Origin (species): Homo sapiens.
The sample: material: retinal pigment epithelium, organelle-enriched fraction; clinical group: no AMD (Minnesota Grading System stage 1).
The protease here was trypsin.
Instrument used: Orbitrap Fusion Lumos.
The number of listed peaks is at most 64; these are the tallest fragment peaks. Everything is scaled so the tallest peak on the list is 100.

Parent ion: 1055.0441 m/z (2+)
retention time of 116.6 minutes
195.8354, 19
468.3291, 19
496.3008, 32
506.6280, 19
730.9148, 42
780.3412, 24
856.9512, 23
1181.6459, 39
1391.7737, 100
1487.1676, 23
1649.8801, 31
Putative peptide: PAYQGSNPISDIWAIHALR
Reliability: 0.60
Labelled peaks: 496.3008 = y4, 1181.6459 = y10, 1391.7737 = y12, 1649.8801 = y15